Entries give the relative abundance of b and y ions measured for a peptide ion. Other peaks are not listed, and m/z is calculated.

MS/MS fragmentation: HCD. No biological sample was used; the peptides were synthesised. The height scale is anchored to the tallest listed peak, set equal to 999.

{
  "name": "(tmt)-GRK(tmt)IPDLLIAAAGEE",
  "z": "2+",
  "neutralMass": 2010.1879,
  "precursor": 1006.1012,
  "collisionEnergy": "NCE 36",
  "ions": [[148.060, 72, "y1"], [277.103, 29, "y2"], [334.124, 29, "y3"], [405.162, 43, "y4"], [476.199, 29, "y5"], [547.236, 14, "y6"], [619.903, 420, "b7(2+)"], [676.445, 999, "b8(2+)"], [732.987, 724, "b9(2+)"], [768.505, 970, "b10(2+)"], [800.551, 29, "b3"], [804.024, 695, "b11(2+)"], [839.543, 304, "b12(2+)"], [868.053, 159, "b13(2+)"], [913.635, 58, "b4"], [932.575, 145, "b14(2+)"], [1125.714, 116, "b6"], [1238.798, 14, "b7"], [1351.883, 29, "b8"], [1536.004, 14, "b10"]]
}

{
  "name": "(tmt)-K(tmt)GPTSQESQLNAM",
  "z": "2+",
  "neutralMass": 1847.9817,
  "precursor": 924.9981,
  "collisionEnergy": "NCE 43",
  "ions": [[150.058, 150, "y1"], [221.095, 100, "y2"], [335.138, 30, "y3"], [448.222, 30, "y4"], [529.324, 699, "b6(2+)"], [587.428, 619, "b1"], [593.845, 999, "b7(2+)"], [637.361, 659, "b8(2+)"], [644.450, 200, "b2"], [701.391, 350, "b9(2+)"], [741.502, 10, "b3"], [757.933, 20, "b10(2+)"], [814.954, 20, "b11(2+)"], [842.550, 80, "b4"], [929.582, 90, "b5"], [1057.641, 100, "b6"], [1186.683, 80, "b7"], [1273.715, 70, "b8"], [1401.774, 20, "b9"]]
}

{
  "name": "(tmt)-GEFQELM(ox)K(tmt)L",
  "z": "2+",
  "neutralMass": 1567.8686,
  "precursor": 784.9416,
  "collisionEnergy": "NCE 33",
  "ions": [[287.192, 233, "b1"], [416.234, 999, "b2"], [489.360, 599, "y2"], [563.303, 488, "b3"], [636.395, 255, "y3"], [691.361, 721, "b4"], [719.394, 877, "b8(2+)"], [749.479, 344, "y4"], [820.404, 910, "b5"], [878.522, 244, "y5"], [933.488, 544, "b6"], [1006.580, 133, "y6"], [1080.523, 133, "b7"], [1153.649, 222, "y7"], [1282.691, 67, "y8"]]
}

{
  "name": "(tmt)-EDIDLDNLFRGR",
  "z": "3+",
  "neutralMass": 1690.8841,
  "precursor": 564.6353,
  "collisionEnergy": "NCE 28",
  "ions": [[381.722, 932, "y6(2+)"], [474.240, 133, "b2"], [495.778, 999, "y8(2+)"], [609.833, 200, "y10(2+)"], [702.351, 400, "b4"], [930.462, 200, "b6"]]
}

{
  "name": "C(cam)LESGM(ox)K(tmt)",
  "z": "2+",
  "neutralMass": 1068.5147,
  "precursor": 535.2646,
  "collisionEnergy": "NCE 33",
  "ions": [[274.122, 999, "b2"], [334.186, 70, "y4(2+)"], [376.276, 440, "y1"], [398.707, 40, "y5(2+)"], [403.165, 559, "b3"], [455.249, 60, "y6(2+)"], [490.197, 60, "b4"], [523.311, 130, "y2"], [580.333, 480, "y3"], [667.365, 919, "y4"], [796.407, 859, "y5"]]
}

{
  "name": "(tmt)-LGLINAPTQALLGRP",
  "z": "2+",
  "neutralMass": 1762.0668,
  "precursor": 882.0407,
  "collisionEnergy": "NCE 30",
  "ions": [[343.254, 400, "b1"], [400.276, 200, "b2"], [513.360, 599, "b3"], [626.444, 400, "b4"], [740.487, 400, "b5"], [811.524, 599, "b6"], [824.509, 999, "b14(2+)"], [952.557, 400, "y9"], [1023.595, 200, "y10"], [1137.637, 599, "y11"], [1250.722, 200, "y12"], [1420.827, 400, "y14"]]
}

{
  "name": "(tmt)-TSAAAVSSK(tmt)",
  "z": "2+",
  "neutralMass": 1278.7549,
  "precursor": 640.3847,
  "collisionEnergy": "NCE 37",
  "ions": [[331.218, 365, "b1"], [376.276, 289, "y1"], [418.250, 289, "b2"], [463.308, 282, "y2"], [489.287, 282, "b3"], [550.340, 689, "y3"], [560.324, 248, "b4"], [631.361, 999, "b5"], [649.408, 276, "y4"], [720.445, 365, "y5"], [730.430, 620, "b6"], [791.482, 393, "y6"], [862.520, 207, "y7"], [949.552, 462, "y8"]]
}

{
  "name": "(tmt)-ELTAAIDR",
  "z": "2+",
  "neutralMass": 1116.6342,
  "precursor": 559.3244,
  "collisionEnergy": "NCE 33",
  "ions": [[175.119, 999, "y1"], [290.146, 30, "y2"], [359.213, 210, "b1"], [403.230, 10, "y3"], [472.297, 90, "b2"], [474.267, 30, "y4"], [545.304, 40, "y5"], [573.345, 100, "b3"], [644.382, 170, "b4"], [646.352, 80, "y6"], [715.419, 310, "b5"], [759.436, 130, "y7"], [828.503, 90, "b6"], [943.530, 320, "b7"]]
}

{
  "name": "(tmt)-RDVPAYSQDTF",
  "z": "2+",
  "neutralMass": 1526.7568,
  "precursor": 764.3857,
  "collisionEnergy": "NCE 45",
  "ions": [[166.086, 910, "y1"], [267.134, 295, "y2"], [384.732, 858, "b5(2+)"], [386.271, 500, "b1"], [466.264, 307, "b6(2+)"], [501.298, 999, "b2"], [509.780, 128, "b7(2+)"], [573.809, 38, "b8(2+)"], [600.367, 192, "b3"], [631.322, 77, "b9(2+)"], [697.419, 103, "b4"], [768.457, 384, "b5"], [931.520, 77, "b6"], [1018.552, 51, "b7"], [1146.610, 13, "b8"], [1261.637, 26, "b9"]]
}

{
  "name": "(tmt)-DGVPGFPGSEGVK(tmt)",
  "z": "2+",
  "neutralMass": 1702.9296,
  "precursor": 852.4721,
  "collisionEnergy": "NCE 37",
  "ions": [[345.197, 509, "b1"], [376.276, 500, "y1"], [402.219, 849, "b2"], [451.761, 120, "y7(2+)"], [475.344, 90, "y2"], [501.287, 999, "b3"], [525.295, 20, "y8(2+)"], [532.366, 400, "y3"], [598.340, 40, "b4"], [602.332, 40, "y10(2+)"], [655.361, 210, "b5"], [661.408, 110, "y4"], [748.440, 100, "y5"], [802.430, 220, "b6"], [805.462, 100, "y6"], [902.514, 759, "y7"], [956.504, 20, "b8"], [1043.536, 10, "b9"], [1049.583, 80, "y8"], [1106.604, 70, "y9"], [1172.578, 20, "b10"], [1203.657, 490, "y10"], [1229.600, 20, "b11"], [1302.725, 10, "y11"], [1328.668, 20, "b12"], [1359.747, 50, "y12"]]
}

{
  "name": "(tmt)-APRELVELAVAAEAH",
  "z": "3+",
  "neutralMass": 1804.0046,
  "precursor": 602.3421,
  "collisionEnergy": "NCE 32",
  "ions": [[156.077, 999, "y1"], [227.114, 290, "y2"], [301.207, 30, "b1"], [342.206, 20, "b4(2+)"], [356.156, 30, "y3"], [398.260, 10, "b2"], [398.748, 20, "b5(2+)"], [427.194, 30, "y4"], [448.282, 10, "b6(2+)"], [498.231, 30, "y5"], [512.803, 90, "b7(2+)"], [569.345, 100, "b8(2+)"], [597.299, 20, "y6"], [604.864, 370, "b9(2+)"], [654.398, 380, "b10(2+)"], [668.336, 20, "y7"], [689.916, 490, "b11(2+)"], [725.435, 290, "b12(2+)"], [781.420, 20, "y8"], [789.956, 370, "b13(2+)"], [796.488, 10, "b5"], [825.475, 160, "b14(2+)"], [1208.720, 30, "b9"], [1307.788, 20, "b10"]]
}

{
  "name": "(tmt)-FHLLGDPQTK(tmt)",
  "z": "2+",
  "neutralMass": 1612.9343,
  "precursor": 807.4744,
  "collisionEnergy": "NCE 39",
  "ions": [[376.276, 160, "y1"], [377.239, 250, "b1"], [477.323, 130, "y2"], [514.298, 400, "b2"], [605.382, 40, "y3"], [627.382, 280, "b3"], [702.435, 999, "y4"], [740.466, 140, "b4"], [797.487, 40, "b5"], [817.462, 30, "y5"], [874.483, 130, "y6"], [912.514, 430, "b6"], [987.567, 110, "y7"], [1100.651, 50, "y8"], [1237.710, 40, "y9"]]
}

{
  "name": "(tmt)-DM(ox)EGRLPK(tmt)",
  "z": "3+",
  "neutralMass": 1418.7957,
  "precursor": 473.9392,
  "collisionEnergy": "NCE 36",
  "ions": [[237.168, 410, "y2(2+)"], [293.710, 30, "y3(2+)"], [345.197, 230, "b1"], [371.760, 30, "y4(2+)"], [376.276, 240, "y1"], [400.271, 999, "y5(2+)"], [417.702, 130, "b5(2+)"], [464.793, 90, "y6(2+)"], [473.328, 579, "y2"], [492.233, 30, "b2"], [538.310, 40, "y7(2+)"], [586.413, 80, "y3"], [621.275, 50, "b3"], [678.297, 10, "b4"]]
}